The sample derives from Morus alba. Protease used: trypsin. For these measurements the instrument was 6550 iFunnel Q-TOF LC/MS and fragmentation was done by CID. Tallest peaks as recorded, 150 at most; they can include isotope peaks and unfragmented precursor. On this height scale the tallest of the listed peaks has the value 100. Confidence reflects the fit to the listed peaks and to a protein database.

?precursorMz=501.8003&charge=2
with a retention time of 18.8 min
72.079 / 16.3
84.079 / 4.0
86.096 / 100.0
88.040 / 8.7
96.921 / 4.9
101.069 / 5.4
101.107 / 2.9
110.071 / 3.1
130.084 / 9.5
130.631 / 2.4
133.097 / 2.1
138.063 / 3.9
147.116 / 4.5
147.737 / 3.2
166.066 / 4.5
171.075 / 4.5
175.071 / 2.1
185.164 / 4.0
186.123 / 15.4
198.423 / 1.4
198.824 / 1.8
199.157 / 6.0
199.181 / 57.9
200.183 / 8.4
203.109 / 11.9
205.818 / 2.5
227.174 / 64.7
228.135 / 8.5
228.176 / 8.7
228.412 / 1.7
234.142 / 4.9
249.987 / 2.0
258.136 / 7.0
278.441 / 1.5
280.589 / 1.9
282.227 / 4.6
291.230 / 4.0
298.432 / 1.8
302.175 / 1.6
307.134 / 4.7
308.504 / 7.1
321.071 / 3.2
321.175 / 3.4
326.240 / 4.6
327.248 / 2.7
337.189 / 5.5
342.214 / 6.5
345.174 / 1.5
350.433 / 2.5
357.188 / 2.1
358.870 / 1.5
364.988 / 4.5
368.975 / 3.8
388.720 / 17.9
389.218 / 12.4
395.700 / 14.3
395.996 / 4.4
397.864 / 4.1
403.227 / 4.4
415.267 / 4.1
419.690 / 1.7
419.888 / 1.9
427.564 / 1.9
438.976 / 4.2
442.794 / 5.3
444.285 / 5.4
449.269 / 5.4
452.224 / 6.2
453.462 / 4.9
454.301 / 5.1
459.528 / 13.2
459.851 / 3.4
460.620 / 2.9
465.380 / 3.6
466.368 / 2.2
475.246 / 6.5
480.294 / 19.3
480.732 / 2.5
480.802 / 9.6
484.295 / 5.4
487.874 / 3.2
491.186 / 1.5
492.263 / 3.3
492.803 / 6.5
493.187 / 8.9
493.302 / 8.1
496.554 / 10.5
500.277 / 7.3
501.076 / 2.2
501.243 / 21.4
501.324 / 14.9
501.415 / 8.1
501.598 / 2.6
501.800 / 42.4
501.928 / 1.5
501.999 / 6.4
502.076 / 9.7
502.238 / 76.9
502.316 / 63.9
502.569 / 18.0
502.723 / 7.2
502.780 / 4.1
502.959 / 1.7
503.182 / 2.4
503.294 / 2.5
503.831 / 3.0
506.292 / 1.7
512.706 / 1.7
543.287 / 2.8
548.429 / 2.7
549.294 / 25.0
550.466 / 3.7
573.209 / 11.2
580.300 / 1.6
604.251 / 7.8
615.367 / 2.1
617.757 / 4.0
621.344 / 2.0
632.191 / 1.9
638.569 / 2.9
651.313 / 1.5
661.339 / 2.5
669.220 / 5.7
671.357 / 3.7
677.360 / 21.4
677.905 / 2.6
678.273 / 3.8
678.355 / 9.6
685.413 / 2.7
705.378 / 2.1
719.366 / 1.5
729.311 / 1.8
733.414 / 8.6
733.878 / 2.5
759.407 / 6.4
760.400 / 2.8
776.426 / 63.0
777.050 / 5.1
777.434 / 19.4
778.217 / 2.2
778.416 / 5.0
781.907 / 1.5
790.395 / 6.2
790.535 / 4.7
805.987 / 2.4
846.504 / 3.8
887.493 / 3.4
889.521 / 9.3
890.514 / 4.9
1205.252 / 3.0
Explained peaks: y2 +SK = 234.142 | y3 +S = 321.175 | y5 +GK[Carbamyl] = 549.294 | y6 +Q = 677.360 | y7 +V = 776.426 | y7++ = 388.720 | y8 +I = 889.521 | b2 +II = 227.174 | b3 +V = 326.240 | b4 +Q = 454.301 | y1-NH3 = 130.084 | y4-NH3 = 475.246 | y7-NH3 = 759.407 | b5-H2O = 493.302 | a2 = 199.181 | precursor-H2O++ = 492.803 | precursor++ = 501.800 | SS internal = 175.071 | VQ internal = 228.135 | QGK[Carbamyl] internal = 357.188 | immonium V = 72.079 | immonium L/I = 86.096 | immonium Q = 101.069 | immonium K = 101.107 | a2 isotope = 200.183 | b2 isotope = 228.176 | y7++ isotope = 389.218 | y7 isotope = 777.434
Best candidate: IIVQGK[Carbamyl]SSK
ID confidence: likely
Observed mass: 1001.586 Da